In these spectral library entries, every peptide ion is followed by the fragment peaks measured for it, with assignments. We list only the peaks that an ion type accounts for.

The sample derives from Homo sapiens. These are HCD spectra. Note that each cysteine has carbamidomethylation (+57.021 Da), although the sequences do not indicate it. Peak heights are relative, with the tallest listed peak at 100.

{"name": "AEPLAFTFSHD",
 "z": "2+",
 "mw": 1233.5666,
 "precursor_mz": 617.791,
 "ions": [[102.056,16,"imm E"],[110.072,6,"imm H"],[120.081,27,"imm F"],[173.093,37,"a2"],[183.149,83,"int. PL-CO"],[201.087,24,"b2"],[211.145,62,"int. PL"],[271.103,29,"y2"],[282.182,29,"int. PLA"],[298.141,6,"b3"],[358.137,19,"y3"],[505.203,14,"y4"],[508.748,6,"y9-H2O(2+)"],[517.752,98,"y9(2+)"],[606.254,27,"y5"],[753.319,43,"y6"],[824.360,100,"y7"],[937.438,35,"y8"],[1034.493,58,"y9"]]}
Confidence: secure